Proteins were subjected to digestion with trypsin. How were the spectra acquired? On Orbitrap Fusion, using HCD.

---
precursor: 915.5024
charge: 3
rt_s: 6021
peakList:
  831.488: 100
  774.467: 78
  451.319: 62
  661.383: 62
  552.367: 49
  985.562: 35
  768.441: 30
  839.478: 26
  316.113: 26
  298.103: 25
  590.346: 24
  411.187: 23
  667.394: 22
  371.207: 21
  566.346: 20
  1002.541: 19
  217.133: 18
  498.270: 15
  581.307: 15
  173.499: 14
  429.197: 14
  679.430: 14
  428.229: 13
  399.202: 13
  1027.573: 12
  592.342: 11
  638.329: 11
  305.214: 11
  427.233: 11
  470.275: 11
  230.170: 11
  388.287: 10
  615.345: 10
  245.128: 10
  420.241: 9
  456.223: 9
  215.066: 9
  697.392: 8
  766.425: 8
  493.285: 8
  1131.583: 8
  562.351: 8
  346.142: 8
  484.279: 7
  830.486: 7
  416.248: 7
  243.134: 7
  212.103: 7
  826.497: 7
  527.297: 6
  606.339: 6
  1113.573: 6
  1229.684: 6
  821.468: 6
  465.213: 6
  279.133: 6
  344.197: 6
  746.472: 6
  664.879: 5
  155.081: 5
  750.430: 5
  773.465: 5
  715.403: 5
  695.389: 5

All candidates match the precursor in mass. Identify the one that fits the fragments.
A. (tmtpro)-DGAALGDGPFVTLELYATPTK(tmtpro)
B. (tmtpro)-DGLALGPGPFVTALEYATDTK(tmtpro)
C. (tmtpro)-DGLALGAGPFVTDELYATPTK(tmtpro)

B fits best.

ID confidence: 99%
Peak identities: internal GP 155.08, internal GPG 212.10, internal PF-CO 217.13, internal LE 243.13, internal PF 245.13, cleaved tag 305.21, internal PFV 344.20, internal PGPF 399.20, b1 420.24, y1 451.32, internal PGPFV 498.27, y2 552.37, a3 562.35, b3 590.35, b4 661.38, y3 667.39, a5 746.47, y4-H2O 750.43, y4 768.44, b5 774.47, y5-H2O 821.47, b6 831.49, y5 839.48, b8 985.56, y6 1002.54, y7-H2O 1113.57, y7 1131.58, b10 1229.68